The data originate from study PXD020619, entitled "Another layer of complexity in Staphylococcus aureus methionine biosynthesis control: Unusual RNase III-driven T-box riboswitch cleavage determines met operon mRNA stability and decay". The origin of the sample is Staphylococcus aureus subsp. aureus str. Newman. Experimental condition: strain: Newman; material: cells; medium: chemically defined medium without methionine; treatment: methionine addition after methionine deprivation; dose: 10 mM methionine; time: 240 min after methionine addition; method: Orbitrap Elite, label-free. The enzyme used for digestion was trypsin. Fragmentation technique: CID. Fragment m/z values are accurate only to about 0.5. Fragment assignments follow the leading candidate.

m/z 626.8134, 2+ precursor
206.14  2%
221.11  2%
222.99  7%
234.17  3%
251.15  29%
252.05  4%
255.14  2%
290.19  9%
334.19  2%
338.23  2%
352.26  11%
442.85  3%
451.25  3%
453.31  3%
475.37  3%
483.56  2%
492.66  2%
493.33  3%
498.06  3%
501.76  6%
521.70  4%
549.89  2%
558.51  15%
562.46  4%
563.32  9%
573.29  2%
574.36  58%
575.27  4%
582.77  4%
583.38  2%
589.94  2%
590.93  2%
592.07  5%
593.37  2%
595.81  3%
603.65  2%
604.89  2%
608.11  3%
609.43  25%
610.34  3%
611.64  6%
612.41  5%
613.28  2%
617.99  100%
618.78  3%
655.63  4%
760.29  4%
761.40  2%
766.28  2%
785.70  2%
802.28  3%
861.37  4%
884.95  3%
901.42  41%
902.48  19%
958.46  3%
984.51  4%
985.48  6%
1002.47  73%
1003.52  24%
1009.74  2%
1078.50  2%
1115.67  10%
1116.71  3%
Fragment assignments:
ion	m/z
y2 +YR	338.23
y3 +H	475.37
y7	901.42
y7^2	451.25
y8 +T	1002.47
y8^2	501.76
y9 +L	1115.67
y9^2	558.51
b2 +HL	251.15
b3 +T	352.26
b5 +PN	563.32
b9	1078.50
y8-H2O	984.51
y8-NH3	985.48
b2-NH3	234.17
b3-H2O	334.19
b7-H2O	760.29
p-H2O^2	617.99
y7 isotope	902.48
y8 isotope	1003.52
y9 isotope	1116.71
Leading candidate: HLTPNTNHYR [near certain, 99%]
Formula: C54H81N19O16
Monoisotopic mass: 1251.6109 Da
Mass error: +1.1 ppm
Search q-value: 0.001
Protein match: Rqc2 homolog RqcH (rqcH, A0A0H3K7Q0)
Species: Staphylococcus aureus
Measured neutral mass: 1251.612 Da